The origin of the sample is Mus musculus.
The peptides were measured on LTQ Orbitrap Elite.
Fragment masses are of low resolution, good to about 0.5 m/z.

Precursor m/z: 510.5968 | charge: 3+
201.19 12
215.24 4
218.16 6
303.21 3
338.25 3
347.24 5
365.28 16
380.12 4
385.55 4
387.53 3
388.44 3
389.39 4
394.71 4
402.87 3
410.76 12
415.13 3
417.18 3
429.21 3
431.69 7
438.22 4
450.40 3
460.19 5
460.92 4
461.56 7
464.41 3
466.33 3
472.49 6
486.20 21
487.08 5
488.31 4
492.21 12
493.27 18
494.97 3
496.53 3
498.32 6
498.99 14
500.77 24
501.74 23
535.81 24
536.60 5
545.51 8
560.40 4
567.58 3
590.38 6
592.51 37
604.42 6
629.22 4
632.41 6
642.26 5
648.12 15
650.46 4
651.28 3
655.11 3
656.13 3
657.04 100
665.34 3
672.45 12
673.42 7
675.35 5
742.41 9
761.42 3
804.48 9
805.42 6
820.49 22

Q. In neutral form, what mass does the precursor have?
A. Take the m/z, subtract 1.00728, multiply what remains by 3, and you get 1528.769 Da.

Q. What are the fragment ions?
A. 218.16 (b2), 303.21 (y2), 347.24 (b3), 460.19 (b4), 486.20 (y9++), 535.81 (y10++), 592.51 (y11++), 657.04 (y12++), 742.41 (y7-NH3)

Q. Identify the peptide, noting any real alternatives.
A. {"GC[Carbamidomethyl]EIVPDVNVSGRK": "firm"}

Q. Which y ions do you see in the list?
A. y2, y9, y10, y11 and y12.

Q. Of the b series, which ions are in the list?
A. b2, b3 and b4.